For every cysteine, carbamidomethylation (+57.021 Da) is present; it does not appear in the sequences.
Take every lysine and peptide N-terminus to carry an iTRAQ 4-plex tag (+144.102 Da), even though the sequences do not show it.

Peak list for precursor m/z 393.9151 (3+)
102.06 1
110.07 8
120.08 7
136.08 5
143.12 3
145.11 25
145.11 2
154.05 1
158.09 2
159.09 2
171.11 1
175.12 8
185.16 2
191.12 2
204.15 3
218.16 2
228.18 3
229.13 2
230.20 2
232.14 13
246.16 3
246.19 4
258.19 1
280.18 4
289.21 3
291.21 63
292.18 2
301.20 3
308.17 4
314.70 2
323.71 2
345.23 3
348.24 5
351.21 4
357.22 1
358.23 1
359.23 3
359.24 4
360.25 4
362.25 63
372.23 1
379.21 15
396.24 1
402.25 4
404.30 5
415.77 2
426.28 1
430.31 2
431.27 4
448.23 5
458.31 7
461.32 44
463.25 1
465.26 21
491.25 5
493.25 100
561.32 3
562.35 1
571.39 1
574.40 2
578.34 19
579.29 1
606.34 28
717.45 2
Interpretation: SFNLIVAK
P(correct): 0.99
Calculated monoisotopic mass: 1178.7267 Da
Precursor mass error: -2.7 ppm
Matched intensity: 74%
Protein: Carnitine O-palmitoyltransferase 2, mitochondrial (Cpt2, P52825)
Residues: 355-362
Precursor neutral mass: 1178.723 Da
Explained peaks: {"b3": 493.25, "y2": 362.25, "y1": 291.21, "y3": 461.32, "b4": 606.34, "cleaved tag": 145.11, "a3": 465.26, "a4": 578.34, "b2": 379.21, "b1": 232.14, "imm F": 120.08, "a2": 351.21, "a1": 204.15, "int. VA-CO": 143.12, "y4": 574.40, "int. VA": 171.11}

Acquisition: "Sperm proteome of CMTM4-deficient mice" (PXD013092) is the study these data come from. The material is from Mus musculus. Experimental condition: material: sperm; itraq mix: Cmtm4 knockout and wild type. Digestion was done with trypsin. MS used: Q Exactive.